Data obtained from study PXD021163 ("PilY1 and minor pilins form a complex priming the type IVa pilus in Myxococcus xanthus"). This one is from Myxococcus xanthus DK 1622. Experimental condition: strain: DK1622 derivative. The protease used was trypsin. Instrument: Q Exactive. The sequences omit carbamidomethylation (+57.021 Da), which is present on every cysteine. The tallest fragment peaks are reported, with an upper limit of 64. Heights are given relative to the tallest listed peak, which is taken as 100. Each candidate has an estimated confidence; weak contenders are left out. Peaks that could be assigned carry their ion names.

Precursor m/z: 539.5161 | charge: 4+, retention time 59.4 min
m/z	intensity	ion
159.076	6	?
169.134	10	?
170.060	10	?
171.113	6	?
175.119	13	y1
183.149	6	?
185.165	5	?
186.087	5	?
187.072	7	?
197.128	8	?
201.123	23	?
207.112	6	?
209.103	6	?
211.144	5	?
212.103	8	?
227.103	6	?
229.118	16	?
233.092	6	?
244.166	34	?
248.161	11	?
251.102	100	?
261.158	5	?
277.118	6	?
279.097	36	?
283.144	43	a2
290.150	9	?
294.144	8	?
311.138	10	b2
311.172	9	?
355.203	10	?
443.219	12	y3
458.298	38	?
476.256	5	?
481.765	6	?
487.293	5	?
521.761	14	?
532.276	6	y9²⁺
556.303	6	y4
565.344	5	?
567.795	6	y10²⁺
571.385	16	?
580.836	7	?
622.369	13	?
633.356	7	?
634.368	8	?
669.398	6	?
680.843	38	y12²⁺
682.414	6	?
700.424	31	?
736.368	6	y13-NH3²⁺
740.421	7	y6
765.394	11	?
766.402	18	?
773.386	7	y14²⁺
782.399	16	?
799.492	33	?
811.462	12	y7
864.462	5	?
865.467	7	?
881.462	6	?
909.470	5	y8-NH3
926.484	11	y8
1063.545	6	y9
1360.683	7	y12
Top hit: FYADLGQPEAHDAALIHMR (near certain, 99%)
Molecular formula: C96H143N27O28S | Calculated mass: 2154.0317 Da | Share of listed intensity explained: 24% | Bonds covered: 11 of 18 | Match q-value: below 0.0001 | Source protein: 2-succinyl-5-enolpyruvyl-6-hydroxy-3-cyclohexene-1-carboxylate synthase (menD, Q1D6K1) | Species: Myxococcus xanthus | Neutral mass: 2154.035 Da | Stretches of unproven order: F1-Y2, A3-L5, G6-Q7, P8-E9, A14-L15, H17-M18